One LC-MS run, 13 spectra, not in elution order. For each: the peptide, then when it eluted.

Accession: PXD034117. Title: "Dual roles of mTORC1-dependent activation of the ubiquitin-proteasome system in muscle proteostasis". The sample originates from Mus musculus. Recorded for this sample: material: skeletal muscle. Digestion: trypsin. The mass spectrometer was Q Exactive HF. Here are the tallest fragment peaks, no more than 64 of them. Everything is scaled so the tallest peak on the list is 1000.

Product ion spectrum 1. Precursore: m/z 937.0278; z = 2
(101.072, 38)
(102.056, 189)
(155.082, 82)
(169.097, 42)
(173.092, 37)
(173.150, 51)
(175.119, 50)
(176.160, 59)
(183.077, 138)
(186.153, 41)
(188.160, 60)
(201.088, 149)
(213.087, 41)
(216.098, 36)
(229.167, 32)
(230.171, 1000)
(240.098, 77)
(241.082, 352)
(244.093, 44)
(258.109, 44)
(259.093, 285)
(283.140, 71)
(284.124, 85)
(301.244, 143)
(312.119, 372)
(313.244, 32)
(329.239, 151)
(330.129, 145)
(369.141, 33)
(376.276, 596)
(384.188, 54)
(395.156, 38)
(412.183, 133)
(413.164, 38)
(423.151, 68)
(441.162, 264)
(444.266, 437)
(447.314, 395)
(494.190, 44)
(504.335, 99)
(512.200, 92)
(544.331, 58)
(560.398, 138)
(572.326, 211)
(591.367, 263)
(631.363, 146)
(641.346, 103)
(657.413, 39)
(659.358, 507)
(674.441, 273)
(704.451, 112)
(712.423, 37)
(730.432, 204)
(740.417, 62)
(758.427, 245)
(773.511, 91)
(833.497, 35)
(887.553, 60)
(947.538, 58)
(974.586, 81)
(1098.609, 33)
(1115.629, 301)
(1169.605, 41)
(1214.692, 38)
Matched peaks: {"Imm-Q": 101.072, "Imm-E": 102.056, "tag ion": 230.171, "internal PAN": 283.140, "a1": 301.244, "b1": 329.239, "y1": 376.276, "internal PANE": 412.183, "b2": 444.266, "y2": 504.335, "a3": 544.331, "b3": 572.326, "y3": 591.367, "a4": 631.363, "b4-H2O": 641.346, "b4": 659.358, "y4": 704.451, "a5": 730.432, "b5-H2O": 740.417, "b5": 758.427, "y5": 833.497, "y6": 947.538, "y8-NH3": 1098.609, "y8": 1115.629, "b9": 1169.605, "y9": 1214.692}
Call: (tmt)-VDQSVPANEISQK(tmt)
Match confidence: 99%
Competing matches: -
tR = 40.8 min

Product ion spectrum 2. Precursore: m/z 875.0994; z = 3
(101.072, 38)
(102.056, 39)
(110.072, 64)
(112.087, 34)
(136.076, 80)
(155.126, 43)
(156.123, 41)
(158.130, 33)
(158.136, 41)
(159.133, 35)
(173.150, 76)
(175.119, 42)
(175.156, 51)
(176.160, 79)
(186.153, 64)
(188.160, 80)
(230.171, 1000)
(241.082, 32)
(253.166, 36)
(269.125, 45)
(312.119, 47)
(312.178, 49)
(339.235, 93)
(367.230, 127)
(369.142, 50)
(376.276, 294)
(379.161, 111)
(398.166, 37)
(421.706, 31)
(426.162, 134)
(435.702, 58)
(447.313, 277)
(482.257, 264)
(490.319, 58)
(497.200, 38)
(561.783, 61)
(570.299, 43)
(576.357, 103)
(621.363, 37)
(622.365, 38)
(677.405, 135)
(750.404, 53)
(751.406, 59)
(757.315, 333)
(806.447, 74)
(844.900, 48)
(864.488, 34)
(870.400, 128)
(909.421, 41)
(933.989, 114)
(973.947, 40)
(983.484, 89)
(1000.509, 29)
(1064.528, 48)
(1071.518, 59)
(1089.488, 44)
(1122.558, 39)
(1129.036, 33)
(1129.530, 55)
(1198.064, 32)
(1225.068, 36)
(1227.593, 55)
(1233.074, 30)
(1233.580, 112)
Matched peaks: {"Imm-Q": 101.072, "Imm-E": 102.056, "Imm-H": 110.072, "Imm-R-NH3": 112.087, "Imm-Y": 136.076, "tag ion": 230.171, "a1": 339.235, "b1": 367.230, "y1": 376.276, "b4++": 379.161, "b5++": 435.702, "y2": 447.313, "b2": 482.257, "b7-NH3++": 561.783, "b7++": 570.299, "y3": 576.357, "y4": 677.405, "b4": 757.315, "y5": 806.447, "b11++": 844.900, "b5": 870.400, "b12++": 909.421, "y13++": 933.989, "b13++": 973.947, "b6": 983.484, "y7": 1064.528, "y15++": 1071.518, "b7-NH3": 1122.558, "y16++": 1129.036, "y16++ isotope": 1129.530, "y8": 1227.593}
Call: (tmt)-HDC(cam)DLLREQYEEETEAK(tmt)
Match confidence: 99%
Competing matches: -
tR = 43.5 min

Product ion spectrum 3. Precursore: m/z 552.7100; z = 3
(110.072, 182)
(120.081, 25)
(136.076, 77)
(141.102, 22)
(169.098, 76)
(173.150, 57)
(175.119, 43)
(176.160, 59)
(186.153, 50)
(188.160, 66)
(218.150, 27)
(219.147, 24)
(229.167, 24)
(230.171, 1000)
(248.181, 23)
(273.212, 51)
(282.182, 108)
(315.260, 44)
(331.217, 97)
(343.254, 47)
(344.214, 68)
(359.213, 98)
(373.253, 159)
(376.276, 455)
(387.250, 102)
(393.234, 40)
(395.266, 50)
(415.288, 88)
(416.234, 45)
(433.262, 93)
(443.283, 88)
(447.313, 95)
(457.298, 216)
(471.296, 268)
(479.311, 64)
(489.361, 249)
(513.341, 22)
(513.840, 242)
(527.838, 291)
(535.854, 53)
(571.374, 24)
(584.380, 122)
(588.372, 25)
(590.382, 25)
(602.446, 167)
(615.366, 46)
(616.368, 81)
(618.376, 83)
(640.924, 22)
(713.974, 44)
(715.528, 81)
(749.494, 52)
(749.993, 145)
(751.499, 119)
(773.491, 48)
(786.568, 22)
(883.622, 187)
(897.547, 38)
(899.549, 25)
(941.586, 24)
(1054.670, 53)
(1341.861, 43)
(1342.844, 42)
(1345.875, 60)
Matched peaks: {"tag ion": 230.171, "a1": 315.260, "b1": 343.254, "y1": 376.276, "b7++": 471.296, "y2": 489.361, "b8++": 527.838, "b9++": 584.380, "y3": 602.446, "b4": 615.366, "b10++": 640.924, "y4": 715.528, "b7": 941.586, "b8": 1054.670}
Call: (tmt)-LQSGIGRLILK(tmt)
Match confidence: 90%
Competing matches: -
tR = 43.3 min

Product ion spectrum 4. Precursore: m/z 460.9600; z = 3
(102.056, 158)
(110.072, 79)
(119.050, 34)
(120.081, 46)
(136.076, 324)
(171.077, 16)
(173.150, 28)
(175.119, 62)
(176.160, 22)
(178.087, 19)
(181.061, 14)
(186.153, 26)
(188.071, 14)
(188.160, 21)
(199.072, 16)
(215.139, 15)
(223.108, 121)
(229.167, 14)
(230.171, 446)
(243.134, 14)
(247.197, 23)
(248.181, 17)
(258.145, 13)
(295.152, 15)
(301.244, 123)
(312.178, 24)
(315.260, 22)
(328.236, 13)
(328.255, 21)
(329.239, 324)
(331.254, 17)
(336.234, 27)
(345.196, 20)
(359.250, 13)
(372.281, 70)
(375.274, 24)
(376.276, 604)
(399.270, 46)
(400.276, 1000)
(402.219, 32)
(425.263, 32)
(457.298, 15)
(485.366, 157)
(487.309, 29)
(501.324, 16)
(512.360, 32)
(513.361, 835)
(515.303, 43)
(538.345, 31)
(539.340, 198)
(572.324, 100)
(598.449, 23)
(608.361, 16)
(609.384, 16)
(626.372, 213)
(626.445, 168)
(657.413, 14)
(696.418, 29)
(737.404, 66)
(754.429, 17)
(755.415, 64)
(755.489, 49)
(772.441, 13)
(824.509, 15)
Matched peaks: {"Imm-E": 102.056, "Imm-Y": 136.076, "internal IE-CO": 215.139, "tag ion": 230.171, "internal IE": 243.134, "a1": 301.244, "b1": 329.239, "y1-NH3": 359.250, "a2": 372.281, "y1": 376.276, "b2": 400.276, "a3": 485.366, "b3": 513.361, "y2": 539.340, "a4": 598.449, "y3-H2O": 608.361, "y3": 626.372, "b4": 626.445, "y4-H2O": 737.404, "y4": 755.415, "b5": 755.489, "b6-H2O": 824.509}
Call: (tmt)-VAIIESYK(tmt)
Match confidence: 90%
Competing matches: -
tR = 54.6 min

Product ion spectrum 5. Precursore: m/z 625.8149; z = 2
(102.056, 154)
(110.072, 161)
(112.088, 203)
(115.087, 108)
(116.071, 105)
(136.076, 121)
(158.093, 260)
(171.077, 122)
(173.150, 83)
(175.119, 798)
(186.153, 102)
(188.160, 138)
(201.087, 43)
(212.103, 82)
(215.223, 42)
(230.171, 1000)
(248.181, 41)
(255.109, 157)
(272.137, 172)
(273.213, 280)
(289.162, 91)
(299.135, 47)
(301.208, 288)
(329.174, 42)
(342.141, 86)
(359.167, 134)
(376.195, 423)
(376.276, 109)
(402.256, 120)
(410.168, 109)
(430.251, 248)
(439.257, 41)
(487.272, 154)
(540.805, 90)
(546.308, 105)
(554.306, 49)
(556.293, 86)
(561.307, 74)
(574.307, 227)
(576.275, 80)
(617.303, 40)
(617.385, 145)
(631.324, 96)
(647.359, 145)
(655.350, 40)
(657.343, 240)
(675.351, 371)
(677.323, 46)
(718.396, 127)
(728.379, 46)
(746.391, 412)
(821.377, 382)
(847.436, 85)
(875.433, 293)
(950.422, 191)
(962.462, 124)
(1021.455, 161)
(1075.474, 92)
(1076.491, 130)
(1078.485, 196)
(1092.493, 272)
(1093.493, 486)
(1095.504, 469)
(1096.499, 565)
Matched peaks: {"Imm-E": 102.056, "Imm-R-NH3": 112.088, "y1-NH3": 158.093, "y1": 175.119, "internal AE": 201.087, "tag ion": 230.171, "y2-NH3": 272.137, "a1": 273.213, "y2": 289.162, "b1": 301.208, "y3-NH3": 359.167, "y3": 376.195, "a2": 402.256, "b2": 430.251, "b3": 487.272, "a4": 546.308, "b4-H2O": 556.293, "b4": 574.307, "y5": 576.275, "p-NH3++": 617.303, "a5": 647.359, "b5-H2O": 657.343, "b5": 675.351, "y6": 677.323, "a6": 718.396, "b6-H2O": 728.379, "b6": 746.391, "y8": 821.377, "a7": 847.436, "b7": 875.433, "y9": 950.422, "b8": 962.462}
Call: (tmt)-AEGSTAESNR
Match confidence: 99%
Competing matches: -
tR = 12.8 min

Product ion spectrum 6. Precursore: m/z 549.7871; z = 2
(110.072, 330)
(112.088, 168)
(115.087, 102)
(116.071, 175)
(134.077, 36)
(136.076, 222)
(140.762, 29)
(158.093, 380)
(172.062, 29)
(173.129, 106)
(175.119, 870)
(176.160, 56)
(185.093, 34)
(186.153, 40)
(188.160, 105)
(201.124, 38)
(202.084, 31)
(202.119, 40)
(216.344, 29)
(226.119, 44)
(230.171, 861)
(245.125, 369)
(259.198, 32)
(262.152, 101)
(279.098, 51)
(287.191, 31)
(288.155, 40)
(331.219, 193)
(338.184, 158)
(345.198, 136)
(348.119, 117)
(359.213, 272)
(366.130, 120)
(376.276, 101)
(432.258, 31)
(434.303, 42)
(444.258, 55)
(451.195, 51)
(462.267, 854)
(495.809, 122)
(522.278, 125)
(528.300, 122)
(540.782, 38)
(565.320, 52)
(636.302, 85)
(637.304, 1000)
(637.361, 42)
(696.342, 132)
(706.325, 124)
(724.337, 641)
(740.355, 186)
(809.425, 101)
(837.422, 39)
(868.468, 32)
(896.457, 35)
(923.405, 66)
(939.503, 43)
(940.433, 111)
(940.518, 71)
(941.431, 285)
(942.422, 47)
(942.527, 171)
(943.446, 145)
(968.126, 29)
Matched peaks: {"Imm-R-NH3": 112.088, "Imm-Y": 136.076, "y1-NH3": 158.093, "internal SI-CO": 173.129, "y1": 175.119, "internal SI": 201.124, "tag ion": 230.171, "y2-NH3": 245.125, "y2": 262.152, "internal YD": 279.098, "internal SIS": 288.155, "a1": 331.219, "internal YDS-H2O": 348.119, "b1": 359.213, "internal YDS": 366.130, "y4-H2O": 444.258, "y4": 462.267, "b2": 522.278, "p-H2O++": 540.782, "b3": 637.304, "a4": 696.342, "b4-H2O": 706.325, "b4": 724.337, "y6": 740.355, "a5": 809.425, "b5": 837.422}
Call: (tmt)-EYDSISR
Match confidence: 99%
Competing matches: -
tR = 26.2 min

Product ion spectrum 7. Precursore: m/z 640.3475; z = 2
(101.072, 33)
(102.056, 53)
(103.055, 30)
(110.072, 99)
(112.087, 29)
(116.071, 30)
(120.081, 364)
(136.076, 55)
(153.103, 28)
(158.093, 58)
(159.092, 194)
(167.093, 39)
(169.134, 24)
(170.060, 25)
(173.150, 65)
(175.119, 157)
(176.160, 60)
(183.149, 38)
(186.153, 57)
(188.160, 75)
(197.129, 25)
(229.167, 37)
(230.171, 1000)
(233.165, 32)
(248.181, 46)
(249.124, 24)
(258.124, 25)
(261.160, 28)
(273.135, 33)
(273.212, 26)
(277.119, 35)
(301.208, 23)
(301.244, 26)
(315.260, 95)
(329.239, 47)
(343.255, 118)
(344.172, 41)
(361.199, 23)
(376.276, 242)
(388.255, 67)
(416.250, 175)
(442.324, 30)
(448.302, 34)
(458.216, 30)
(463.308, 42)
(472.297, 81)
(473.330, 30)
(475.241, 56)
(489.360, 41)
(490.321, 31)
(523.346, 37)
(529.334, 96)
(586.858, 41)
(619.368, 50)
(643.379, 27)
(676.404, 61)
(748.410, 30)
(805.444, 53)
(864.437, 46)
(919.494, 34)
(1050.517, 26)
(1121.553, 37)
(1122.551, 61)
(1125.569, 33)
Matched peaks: {"Imm-E": 102.056, "Imm-R-NH3": 112.087, "Imm-F": 120.081, "y1-NH3": 158.093, "Imm-W": 159.092, "y1": 175.119, "tag ion": 230.171, "y2-NH3": 344.172, "y2": 361.199, "a1": 388.255, "b1": 416.250, "y3-NH3": 458.216, "y3": 475.241, "b2": 529.334, "b3": 676.404, "b4": 805.444, "y6": 864.437, "b5": 919.494}
Call: (tmt)-WIFENWR
Match confidence: 99%
Competing matches: -
tR = 75.8 min

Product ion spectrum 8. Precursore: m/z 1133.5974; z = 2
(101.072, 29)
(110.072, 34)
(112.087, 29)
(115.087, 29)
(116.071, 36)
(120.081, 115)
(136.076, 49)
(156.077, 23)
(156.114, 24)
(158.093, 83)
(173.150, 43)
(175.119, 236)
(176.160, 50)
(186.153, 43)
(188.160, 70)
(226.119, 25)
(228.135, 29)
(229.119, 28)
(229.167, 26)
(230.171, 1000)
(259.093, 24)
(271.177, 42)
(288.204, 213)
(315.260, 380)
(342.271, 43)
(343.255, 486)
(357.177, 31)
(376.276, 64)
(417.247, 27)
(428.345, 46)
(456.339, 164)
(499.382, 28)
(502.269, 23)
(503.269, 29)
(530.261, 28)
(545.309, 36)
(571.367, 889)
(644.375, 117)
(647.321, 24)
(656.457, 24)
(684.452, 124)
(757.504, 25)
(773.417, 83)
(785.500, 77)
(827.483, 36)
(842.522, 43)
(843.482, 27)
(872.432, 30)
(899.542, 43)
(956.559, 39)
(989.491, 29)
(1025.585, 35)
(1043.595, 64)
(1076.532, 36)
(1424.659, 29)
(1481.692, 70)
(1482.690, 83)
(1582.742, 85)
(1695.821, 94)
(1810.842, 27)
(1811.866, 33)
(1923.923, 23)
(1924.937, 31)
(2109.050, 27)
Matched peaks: {"Imm-Q": 101.072, "Imm-R-NH3": 112.087, "Imm-F": 120.081, "y1-NH3": 158.093, "y1": 175.119, "internal VQ": 228.135, "internal ID": 229.119, "tag ion": 230.171, "internal EE": 259.093, "y2-NH3": 271.177, "y2": 288.204, "a1": 315.260, "b1": 343.255, "internal EVQ": 357.177, "y3": 417.247, "a2": 428.345, "b2": 456.339, "y4": 545.309, "b3": 571.367, "y5": 644.375, "a4": 656.457, "b4": 684.452, "a5": 757.504, "y6": 773.417, "b5": 785.500, "b6": 842.522, "b7": 899.542, "b8": 956.559, "y8": 989.491, "b9-H2O": 1025.585, "b9": 1043.595, "y9": 1076.532, "y13": 1424.659, "y14": 1481.692, "y14 isotope": 1482.690, "y15": 1582.742, "y16": 1695.821, "y17": 1810.842, "y18": 1923.923, "y18 isotope": 1924.937}
Call: (tmt)-IIDITGGGSFSSEEVQELR
Match confidence: 99%
Competing matches: -
tR = 76.3 min

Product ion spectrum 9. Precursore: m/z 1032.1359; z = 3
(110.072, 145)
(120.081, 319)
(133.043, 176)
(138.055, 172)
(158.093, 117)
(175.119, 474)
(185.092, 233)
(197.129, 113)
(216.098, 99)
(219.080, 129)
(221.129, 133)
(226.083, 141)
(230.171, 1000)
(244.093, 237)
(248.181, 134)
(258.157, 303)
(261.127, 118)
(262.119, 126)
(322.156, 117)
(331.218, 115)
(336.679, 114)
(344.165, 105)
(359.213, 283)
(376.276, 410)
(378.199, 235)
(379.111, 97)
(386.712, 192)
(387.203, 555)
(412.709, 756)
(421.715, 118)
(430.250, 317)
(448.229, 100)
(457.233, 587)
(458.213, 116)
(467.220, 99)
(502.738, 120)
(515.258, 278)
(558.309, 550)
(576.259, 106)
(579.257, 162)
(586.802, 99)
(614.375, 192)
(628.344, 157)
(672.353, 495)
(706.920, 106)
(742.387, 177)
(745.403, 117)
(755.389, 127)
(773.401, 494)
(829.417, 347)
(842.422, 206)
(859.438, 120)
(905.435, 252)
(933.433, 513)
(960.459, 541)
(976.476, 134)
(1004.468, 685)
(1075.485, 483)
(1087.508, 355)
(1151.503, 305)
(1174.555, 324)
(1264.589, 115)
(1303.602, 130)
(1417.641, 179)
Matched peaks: {"Imm-F": 120.081, "Imm-C(cam)": 133.043, "y1-NH3": 158.093, "y1": 175.119, "tag ion": 230.171, "y2-CH4SO": 258.157, "y2": 322.156, "a1": 331.218, "b1": 359.213, "internal C(cam)AM(ox)": 379.111, "b2": 430.250, "y4-CH4SO": 515.258, "b3": 558.309, "y4": 579.257, "y5-CH4SO": 628.344, "b4": 672.353, "y6-CH4SO": 742.387, "a5": 745.403, "b5-H2O": 755.389, "b5": 773.401, "y7-CH4SO": 829.417, "a6": 905.435, "b6": 933.433, "y8-CH4SO": 960.459, "a7": 976.476, "b7": 1004.468, "y9-CH4SO": 1075.485, "b8-CH4SO": 1087.508, "b8": 1151.503, "y10-CH4SO": 1174.555, "b9": 1264.589, "y11-CH4SO": 1303.602, "y12-CH4SO": 1417.641}
Call: (tmt)-EAQNTC(cam)AM(ox)LTTFNEVDMSNIQEM(ox)R
Match confidence: 95%
Competing matches: -
tR = 58.2 min

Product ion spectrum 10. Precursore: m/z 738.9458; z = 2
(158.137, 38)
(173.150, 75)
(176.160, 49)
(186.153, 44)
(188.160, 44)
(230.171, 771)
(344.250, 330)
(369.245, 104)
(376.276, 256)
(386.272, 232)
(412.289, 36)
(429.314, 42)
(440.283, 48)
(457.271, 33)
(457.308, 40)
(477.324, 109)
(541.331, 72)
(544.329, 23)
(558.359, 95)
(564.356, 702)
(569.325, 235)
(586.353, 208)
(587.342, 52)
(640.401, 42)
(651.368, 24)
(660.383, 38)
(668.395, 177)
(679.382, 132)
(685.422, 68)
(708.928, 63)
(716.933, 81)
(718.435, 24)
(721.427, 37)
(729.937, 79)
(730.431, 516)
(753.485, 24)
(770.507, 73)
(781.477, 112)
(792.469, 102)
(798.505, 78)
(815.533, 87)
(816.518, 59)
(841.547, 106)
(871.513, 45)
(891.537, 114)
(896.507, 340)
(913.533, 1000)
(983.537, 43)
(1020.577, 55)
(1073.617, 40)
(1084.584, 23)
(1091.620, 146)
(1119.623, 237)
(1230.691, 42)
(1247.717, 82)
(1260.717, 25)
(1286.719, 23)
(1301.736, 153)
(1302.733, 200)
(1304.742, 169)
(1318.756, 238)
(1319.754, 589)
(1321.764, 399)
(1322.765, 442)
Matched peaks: {"tag ion": 230.171, "y1": 376.276, "b1": 386.272, "a2": 429.314, "b2-NH3": 440.283, "b6++": 457.271, "b2": 457.308, "y2": 477.324, "a3": 558.359, "y3": 564.356, "b3-NH3": 569.325, "b3": 586.353, "b4-NH3": 668.395, "y4": 679.382, "b4": 685.422, "p-H2O++": 729.937, "p-NH3++": 730.431, "a5": 770.507, "b5-NH3": 781.477, "y5": 792.469, "b5": 798.505, "y6": 891.537, "b6-NH3": 896.507, "b6": 913.533, "b7-NH3": 983.537, "y7": 1020.577, "b8-NH3": 1084.584, "y8": 1091.620}
Call: (tmt)-RAEVLDSTK(tmt)
Match confidence: 99%
Competing matches: -
tR = 30.1 min

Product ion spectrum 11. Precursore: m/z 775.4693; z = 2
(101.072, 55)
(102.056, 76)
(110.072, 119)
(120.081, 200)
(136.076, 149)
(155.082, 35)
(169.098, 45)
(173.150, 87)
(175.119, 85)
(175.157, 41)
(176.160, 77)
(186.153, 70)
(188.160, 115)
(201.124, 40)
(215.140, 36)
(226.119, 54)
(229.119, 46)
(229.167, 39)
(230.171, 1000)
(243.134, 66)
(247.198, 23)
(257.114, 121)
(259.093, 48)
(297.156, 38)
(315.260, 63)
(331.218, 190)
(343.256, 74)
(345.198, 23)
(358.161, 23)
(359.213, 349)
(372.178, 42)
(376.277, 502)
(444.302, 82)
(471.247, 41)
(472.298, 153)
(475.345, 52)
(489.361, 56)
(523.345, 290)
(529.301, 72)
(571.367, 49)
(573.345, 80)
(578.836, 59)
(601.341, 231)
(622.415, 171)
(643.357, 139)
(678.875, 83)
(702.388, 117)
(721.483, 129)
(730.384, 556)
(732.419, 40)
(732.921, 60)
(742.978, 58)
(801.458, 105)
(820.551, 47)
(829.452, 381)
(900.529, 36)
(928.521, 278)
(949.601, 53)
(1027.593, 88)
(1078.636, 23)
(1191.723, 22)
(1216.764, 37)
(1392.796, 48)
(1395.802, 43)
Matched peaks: {"Imm-E": 102.056, "Imm-F": 120.081, "internal EV-CO": 201.124, "internal LE-CO": 215.140, "internal EV": 229.119, "tag ion": 230.171, "internal LE": 243.134, "internal EE": 259.093, "a1": 331.218, "internal EEV": 358.161, "b1": 359.213, "internal LEE": 372.178, "y1": 376.277, "a2": 444.302, "internal LEEV": 471.247, "b2": 472.298, "y2": 523.345, "a3": 573.345, "b3": 601.341, "y3": 622.415, "a4": 702.388, "y4": 721.483, "b4": 730.384, "a5": 801.458, "y5": 820.551, "b5": 829.452, "a6": 900.529, "b6": 928.521, "y6": 949.601, "b7": 1027.593, "y7": 1078.636, "y8": 1191.723}
Call: (tmt)-ELEEVVVFK(tmt)
Match confidence: 99%
Competing matches: -
tR = 75.7 min

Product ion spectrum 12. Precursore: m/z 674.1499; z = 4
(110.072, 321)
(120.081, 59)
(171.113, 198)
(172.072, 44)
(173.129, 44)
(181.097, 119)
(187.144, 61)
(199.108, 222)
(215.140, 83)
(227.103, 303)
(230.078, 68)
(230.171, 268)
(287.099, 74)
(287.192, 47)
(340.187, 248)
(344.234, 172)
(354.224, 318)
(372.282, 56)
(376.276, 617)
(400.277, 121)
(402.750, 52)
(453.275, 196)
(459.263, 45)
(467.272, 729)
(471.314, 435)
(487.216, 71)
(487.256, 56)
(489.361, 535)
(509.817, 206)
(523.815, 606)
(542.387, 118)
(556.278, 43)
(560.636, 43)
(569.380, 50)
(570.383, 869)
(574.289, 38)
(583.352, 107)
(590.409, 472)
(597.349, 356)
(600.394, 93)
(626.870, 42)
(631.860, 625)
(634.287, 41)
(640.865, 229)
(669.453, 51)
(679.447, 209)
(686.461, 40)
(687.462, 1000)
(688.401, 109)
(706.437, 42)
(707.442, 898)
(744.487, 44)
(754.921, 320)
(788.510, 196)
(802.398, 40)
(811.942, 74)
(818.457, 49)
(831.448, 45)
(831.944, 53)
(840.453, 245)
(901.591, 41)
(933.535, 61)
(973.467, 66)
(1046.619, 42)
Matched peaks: {"Imm-H": 110.072, "Imm-F": 120.081, "internal AV": 171.113, "internal NG": 172.072, "internal TP-H2O": 181.097, "internal LT-CO": 187.144, "internal TP": 199.108, "internal LT": 215.140, "internal PE": 227.103, "internal DN": 230.078, "tag ion": 230.171, "internal DNG": 287.099, "b1": 287.192, "internal PEL": 340.187, "y4++": 344.234, "b5++": 354.224, "a2": 372.282, "y1": 376.276, "b2": 400.277, "b6++": 402.750, "b7++": 467.272, "b3": 471.314, "internal PELF": 487.256, "y2": 489.361, "b8++": 523.815, "a4": 542.387, "b4": 570.383, "internal PELFS": 574.289, "y3": 590.409, "b9++": 597.349, "b10-H2O++": 631.860, "b10++": 640.865, "y4-H2O": 669.453, "a5": 679.447, "y4": 687.462, "b11-H2O++": 688.401, "b5": 707.442, "b12++": 754.921, "y5": 788.510, "b13++": 811.942, "b14-H2O++": 831.448, "b14-NH3++": 831.944, "b14++": 840.453, "y6": 901.591, "b7": 933.535, "b8": 1046.619}
Call: (tmt)-GIAVHPELFSIDNGLLTPTLK(tmt)
Match confidence: 99%
Competing matches: -
tR = 87.2 min

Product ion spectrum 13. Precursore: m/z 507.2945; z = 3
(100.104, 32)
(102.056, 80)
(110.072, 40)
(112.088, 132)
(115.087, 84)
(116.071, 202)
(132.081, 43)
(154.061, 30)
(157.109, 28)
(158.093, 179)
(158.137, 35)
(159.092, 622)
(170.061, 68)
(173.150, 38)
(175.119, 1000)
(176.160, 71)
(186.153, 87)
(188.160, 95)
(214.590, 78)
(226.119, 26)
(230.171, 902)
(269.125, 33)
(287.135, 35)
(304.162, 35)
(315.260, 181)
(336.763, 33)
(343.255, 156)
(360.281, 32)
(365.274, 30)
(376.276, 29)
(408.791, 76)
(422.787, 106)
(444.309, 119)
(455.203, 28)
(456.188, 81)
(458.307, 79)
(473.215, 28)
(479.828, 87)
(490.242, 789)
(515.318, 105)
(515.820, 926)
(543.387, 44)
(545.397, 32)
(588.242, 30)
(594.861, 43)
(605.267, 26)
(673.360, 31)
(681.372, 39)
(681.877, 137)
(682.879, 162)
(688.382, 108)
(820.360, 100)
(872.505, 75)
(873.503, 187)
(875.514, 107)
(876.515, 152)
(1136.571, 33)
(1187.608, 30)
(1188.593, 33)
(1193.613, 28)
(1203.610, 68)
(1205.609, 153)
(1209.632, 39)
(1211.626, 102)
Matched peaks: {"Imm-E": 102.056, "Imm-R-NH3": 112.088, "y1-H2O": 157.109, "y1-NH3": 158.093, "Imm-W": 159.092, "y1": 175.119, "tag ion": 230.171, "y2-NH3": 287.135, "y2": 304.162, "a1": 315.260, "b1": 343.255, "b4++": 422.787, "b5++": 458.307, "y3-NH3": 473.215, "y3": 490.242, "b6++": 515.820, "y4-NH3": 588.242, "y4": 605.267, "y7": 820.360}
Call: (tmt)-LK(tmt)GSADWER
Match confidence: 99%
Competing matches: -
tR = 33.2 min